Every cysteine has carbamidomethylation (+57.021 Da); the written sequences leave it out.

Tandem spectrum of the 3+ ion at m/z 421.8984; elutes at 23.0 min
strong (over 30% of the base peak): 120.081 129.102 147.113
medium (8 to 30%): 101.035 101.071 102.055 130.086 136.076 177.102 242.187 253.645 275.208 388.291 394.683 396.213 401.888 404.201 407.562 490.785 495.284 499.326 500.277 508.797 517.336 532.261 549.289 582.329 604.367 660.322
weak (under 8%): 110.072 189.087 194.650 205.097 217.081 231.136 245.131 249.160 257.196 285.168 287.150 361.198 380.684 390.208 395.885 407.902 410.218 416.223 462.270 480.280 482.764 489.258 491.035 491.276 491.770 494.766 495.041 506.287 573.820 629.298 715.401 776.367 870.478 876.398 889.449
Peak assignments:
101.035,b1
101.071,imm(Q)
102.055,imm(E)
120.081,imm(F)
129.102,y1-18
130.086,y1-17
147.113,y1
189.087,SE-28 internal
194.650,y3^2
217.081,SE internal
242.187,LK internal
257.196,y2-18
275.208,y2
285.168,RQ internal
388.291,y3
404.201,b3
416.223,p-17^3
499.326,y4-18
500.277,y8-17^2
508.797,y8^2
517.336,y4
532.261,b4
573.820,y9-17^2
582.329,y9^2
604.367,y5
660.322,b5
715.401,y6-17
876.398,b7
Shortlist:
- (+43.01)-GFRQQSELKK	confident
Molecular formula: C54H90N18O17
Theoretical neutral mass: 1262.6731 Da
Error: +0.2 ppm
Intensity explained: 62%
Bond coverage: 9 of 9
Protein match: Zinc finger X-chromosomal protein (ZFX, P17010)
Stretches of unproven order: none

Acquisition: The sample was prepared from Homo sapiens. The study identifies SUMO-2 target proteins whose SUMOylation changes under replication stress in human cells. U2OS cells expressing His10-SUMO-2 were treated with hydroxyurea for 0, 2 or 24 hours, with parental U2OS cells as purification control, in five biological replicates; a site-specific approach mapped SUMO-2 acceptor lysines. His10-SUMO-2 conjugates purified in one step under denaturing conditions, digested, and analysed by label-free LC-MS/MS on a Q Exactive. The digest was prepared with trypsin. Peptide fragmentation: HCD.